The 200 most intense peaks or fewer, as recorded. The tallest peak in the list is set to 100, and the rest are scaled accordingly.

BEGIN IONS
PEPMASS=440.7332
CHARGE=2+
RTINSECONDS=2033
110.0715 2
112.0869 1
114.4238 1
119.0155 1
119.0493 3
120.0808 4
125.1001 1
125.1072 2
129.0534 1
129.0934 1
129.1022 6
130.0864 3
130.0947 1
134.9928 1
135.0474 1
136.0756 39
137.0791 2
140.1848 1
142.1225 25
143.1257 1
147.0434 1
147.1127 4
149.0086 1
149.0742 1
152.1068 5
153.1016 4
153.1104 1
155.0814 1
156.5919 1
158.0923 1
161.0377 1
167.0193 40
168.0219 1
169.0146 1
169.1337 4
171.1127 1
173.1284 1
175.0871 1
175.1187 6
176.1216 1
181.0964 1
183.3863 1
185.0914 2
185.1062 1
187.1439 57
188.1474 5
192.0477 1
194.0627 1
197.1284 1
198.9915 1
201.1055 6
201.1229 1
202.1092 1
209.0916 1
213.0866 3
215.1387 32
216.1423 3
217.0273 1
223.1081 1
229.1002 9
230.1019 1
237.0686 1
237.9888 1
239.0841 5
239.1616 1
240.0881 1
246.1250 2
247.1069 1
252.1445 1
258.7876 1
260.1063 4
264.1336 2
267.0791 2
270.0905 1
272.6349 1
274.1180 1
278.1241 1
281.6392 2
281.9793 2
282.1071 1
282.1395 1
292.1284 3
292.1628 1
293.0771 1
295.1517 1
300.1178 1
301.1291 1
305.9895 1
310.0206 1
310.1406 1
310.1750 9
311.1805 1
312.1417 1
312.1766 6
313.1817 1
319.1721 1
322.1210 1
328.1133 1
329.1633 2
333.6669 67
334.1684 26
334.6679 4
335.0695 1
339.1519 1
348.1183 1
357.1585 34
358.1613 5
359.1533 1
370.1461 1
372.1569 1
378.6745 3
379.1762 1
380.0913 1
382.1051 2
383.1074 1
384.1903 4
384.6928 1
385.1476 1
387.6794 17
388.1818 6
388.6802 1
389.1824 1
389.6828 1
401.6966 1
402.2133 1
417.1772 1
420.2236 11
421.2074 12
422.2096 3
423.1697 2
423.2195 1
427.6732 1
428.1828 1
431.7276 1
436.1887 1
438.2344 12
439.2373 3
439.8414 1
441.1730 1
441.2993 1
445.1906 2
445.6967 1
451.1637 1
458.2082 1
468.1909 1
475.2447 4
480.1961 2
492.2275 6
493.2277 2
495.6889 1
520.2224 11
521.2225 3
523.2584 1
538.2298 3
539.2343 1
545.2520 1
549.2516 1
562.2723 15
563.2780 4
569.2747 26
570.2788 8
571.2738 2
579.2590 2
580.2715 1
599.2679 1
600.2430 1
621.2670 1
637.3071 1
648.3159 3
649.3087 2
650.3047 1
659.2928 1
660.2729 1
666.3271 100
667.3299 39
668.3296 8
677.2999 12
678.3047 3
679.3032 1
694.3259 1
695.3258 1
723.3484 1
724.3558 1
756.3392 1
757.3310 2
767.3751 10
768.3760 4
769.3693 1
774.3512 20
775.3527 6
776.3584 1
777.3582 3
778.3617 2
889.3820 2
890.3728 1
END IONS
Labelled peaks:
666.3271: y5
333.6669: y5 2+
187.1439: a2
136.0756: immonium Y
667.3299: y5 M+1
357.1585: internal PMQ
215.1387: b2
569.2747: y4
334.1684: y5 2+ M+1
438.2344: y3
421.2074: y3-NH3
520.2224: internal PMQY
420.2236: y3-H2O
767.3751: y6
310.1750: y2
229.1002: internal PM
668.3296: y5 M+2
570.2788: y4 M+1
201.1055: internal PM-CO
129.1022: y1-H2O
358.1613: internal PMQ M+1
188.1474: a2 M+1
768.3760: y6 M+1
334.6679: y5 2+ M+2
260.1063: internal MQ
384.1903: y6 2+
147.1127: y1
422.2096: y3-NH3 M+1
216.1423: b2 M+1
130.0864: y1-NH3
521.2225: internal PMQY M+1
439.2373: y3 M+1
292.1284: internal QY
137.0791: immonium Y M+1
264.1336: internal QY-CO
423.1697: internal MQY
384.6928: y6 2+ M+1
458.2082: internal TPMQ
311.1805: y2 M+1
292.1628: y2-H2O
230.1019: internal PM M+1
431.7276: prec-H2O 2+
202.1092: internal PM-CO M+1
197.1284: b2-H2O
Best hit: ITPMQYK
Match confidence: secure, 99%
Modifications: none | Elemental formula: C40H65N9O11S | Monoisotopic mass: 879.4524 Da | Mass error: -0.7 ppm | Share of listed intensity explained: 65% | Bond coverage: 6 of 6 | Organism: Homo sapiens | Stretches of unproven order: none

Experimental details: The sample comes from Homo sapiens. Fragmentation | HCD.